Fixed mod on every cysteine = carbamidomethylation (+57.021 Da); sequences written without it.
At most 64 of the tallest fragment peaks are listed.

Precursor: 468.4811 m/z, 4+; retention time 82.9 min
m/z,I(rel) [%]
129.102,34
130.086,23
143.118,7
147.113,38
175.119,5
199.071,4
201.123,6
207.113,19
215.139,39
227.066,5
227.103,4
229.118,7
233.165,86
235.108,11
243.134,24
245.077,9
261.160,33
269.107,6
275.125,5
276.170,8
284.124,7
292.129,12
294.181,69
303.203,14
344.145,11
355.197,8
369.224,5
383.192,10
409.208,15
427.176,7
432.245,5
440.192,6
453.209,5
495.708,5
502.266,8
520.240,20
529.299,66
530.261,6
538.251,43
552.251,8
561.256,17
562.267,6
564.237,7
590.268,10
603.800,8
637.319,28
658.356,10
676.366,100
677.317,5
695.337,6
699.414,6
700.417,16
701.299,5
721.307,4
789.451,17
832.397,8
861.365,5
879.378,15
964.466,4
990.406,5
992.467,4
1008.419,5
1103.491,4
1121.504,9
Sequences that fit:
1. LESDLHHMTGLVEDFK (0.99)
Chemical formula: C82H127N21O27S; Calculated mass: 1869.8931 Da; Share of listed intensity explained: 42%; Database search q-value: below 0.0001; Residues the ladder does not order: L1-E2, S3-H6, M8-G10
Assignments: 294.181 = y2, 538.251 = y4, 215.139 = a2, 147.113 = y1, 129.102 = y1-18, 637.319 = y5, 243.134 = b2, 130.086 = y1-17, 520.240 = y4-18, 561.256 = b10^2+, 409.208 = y3, 344.145 = internal-VED, 1121.504 = b10, 276.170 = y2-18, 832.397 = b7, 552.251 = b10-18^2+, 427.176 = internal-HMTG, 695.337 = b6, 453.209 = internal-SDLH, 1103.491 = b10-18
Apparently also in the isolation window: FLFPEGVK (2+, m/z 468.76): 261.160 = b2, 303.203 = y3, 432.245 = y4, 529.299 = y5, 676.366 = y6, 789.451 = y7

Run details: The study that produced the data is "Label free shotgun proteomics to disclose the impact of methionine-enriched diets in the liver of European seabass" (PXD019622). Species: Dicentrarchus labrax. Experimental condition: material: liver; time: 85 days of feeding. Protein cleavage by trypsin. Spectra were acquired on Q Exactive.